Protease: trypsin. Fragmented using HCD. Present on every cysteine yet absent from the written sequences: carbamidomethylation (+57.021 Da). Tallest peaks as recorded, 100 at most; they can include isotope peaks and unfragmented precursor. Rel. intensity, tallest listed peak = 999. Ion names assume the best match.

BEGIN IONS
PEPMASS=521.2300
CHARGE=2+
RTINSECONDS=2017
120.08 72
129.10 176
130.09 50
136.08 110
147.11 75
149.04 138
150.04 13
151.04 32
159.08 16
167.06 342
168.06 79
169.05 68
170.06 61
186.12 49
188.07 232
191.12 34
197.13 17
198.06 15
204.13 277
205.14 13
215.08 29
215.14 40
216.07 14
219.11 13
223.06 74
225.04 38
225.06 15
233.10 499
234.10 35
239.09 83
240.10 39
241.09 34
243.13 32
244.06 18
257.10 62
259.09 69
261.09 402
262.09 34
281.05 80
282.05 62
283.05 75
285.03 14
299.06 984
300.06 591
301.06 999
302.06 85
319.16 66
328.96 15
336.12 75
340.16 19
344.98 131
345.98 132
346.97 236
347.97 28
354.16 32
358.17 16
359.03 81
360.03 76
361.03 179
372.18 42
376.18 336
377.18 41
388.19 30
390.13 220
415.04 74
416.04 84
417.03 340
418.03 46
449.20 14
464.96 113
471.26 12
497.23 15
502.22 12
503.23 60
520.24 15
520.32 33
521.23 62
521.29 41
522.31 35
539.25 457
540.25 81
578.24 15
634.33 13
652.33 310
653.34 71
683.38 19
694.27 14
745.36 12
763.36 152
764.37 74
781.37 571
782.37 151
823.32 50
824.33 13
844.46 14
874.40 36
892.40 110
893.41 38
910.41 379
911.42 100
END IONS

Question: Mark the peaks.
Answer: y7 781.37; a2 233.10; y5 539.25; b2 261.09; y8 910.41; y4 376.18; y6 652.33; y2 204.13; b3 390.13; y1-H2O 129.10; y7-H2O 763.36; y7 isotope 782.37; Y immonium 136.08; y8-H2O 892.40; y8 isotope 911.42; y5 isotope 540.25; int YGD 336.12; y1 147.11; y7-H2O isotope 764.37; y6 isotope 653.34; int Q(deam)E 259.09; y3 319.16; y1-NH3 130.09; y2-H2O 186.12; int Q(deam)EL 372.18; y4 isotope 377.18; int EL-CO 215.14; y8-H2O isotope 893.41; a2 isotope 234.10; b2 isotope 262.09; int EL 243.13; int Q(deam)EL-H2O 354.16; b2-NH3 244.06; y4-H2O 358.17; int LYGD 449.20; y2 isotope 205.14

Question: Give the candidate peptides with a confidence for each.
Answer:
1. MQ(deam)ELYGDGK | 0.99

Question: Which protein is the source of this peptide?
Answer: 17S U2 SnRNP complex component HTATSF1 (HTATSF1, O43719), residues 18 to 26.